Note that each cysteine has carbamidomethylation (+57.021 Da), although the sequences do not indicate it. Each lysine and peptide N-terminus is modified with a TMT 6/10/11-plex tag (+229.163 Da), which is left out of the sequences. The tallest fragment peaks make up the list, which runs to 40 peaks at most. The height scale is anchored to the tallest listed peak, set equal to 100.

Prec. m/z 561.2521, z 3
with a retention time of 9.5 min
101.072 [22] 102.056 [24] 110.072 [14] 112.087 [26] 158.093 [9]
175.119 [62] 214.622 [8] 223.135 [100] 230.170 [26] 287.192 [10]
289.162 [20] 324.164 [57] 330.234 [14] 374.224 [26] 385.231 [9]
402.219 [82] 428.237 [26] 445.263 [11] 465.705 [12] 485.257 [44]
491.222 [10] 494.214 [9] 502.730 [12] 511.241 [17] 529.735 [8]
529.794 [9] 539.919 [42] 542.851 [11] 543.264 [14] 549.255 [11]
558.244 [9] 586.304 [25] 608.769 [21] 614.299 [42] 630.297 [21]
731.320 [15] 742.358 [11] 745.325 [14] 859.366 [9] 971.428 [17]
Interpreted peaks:
175.119 y1 +R
445.263 y3 +NR
223.135 y3(2+)
324.164 y5(2+) +SD
502.730 y8(2+) +QND
287.192 b1 +G
402.219 b2 +D
549.255 b3 +M[Oxidation]
158.093 y1-17
428.237 y3-17
214.622 y3-17(2+)
543.264 y4-17
630.297 y5-17
745.325 y6-17
859.366 y7-17
494.214 y8-17(2+)
558.244 y9-18(2+)
485.257 b3-64
614.299 b4-64
742.358 b5-64
971.428 b7-64
374.224 a2
539.919 prec-64(3+)
101.072 immonium Q
102.056 immonium E
112.087 immonium R-17
230.170 tag ion
Best match: GDM[Oxidation]EQNDSDNRR [0.99]
Mods: oxidation on M3
Elemental formula: C60[13C]4H105N22[15N]O28S
Theoretical neutral mass: 1680.7325 Da
Backbone bonds with an ion: 7 of 11
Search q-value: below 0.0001
Protein's organism: Mus musculus
Order not shown by the fragments: Q5-D7, S8-D9, N10-R11

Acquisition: The sample analysed here came from Mus musculus. Conditions of this sample: material: skeletal muscle. Digestion protease: trypsin. Measured on Q Exactive HF.